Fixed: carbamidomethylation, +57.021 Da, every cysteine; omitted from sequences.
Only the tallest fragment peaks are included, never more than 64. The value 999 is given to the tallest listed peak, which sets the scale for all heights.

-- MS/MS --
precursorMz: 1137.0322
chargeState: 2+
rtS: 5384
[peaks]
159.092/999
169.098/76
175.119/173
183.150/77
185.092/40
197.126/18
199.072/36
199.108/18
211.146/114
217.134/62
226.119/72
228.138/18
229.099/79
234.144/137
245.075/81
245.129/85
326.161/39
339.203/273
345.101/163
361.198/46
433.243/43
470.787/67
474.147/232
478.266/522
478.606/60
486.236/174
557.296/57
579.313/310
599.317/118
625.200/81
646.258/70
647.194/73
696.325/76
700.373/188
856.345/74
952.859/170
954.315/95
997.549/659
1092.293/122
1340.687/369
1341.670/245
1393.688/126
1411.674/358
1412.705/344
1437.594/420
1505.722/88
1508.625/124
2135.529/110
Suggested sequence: EDWWTGSAPSGPFIYTPFSK - 90%
Chemical formula: C109H145N23O31 | Monoisotopic mass: 2272.0477 Da | Share of listed intensity explained: 34% | Bond coverage: 5 of 19 | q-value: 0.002
Interpreted peaks: 159.092 = imm(W), 234.144 = y(2), 245.075 = b(2), 478.266 = y(4), 486.236 = int. PSGPF, 579.313 = y(5), 599.317 = int. PSGPFI, 1340.687 = y(12)

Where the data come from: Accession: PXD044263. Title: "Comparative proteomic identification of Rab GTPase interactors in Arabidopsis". Taxon: Arabidopsis thaliana. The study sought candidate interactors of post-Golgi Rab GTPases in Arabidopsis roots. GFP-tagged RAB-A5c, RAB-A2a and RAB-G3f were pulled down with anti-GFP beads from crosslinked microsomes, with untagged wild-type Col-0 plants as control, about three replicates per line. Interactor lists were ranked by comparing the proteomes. Protein digestion was performed with trypsin. Note that the instrument was Q Exactive.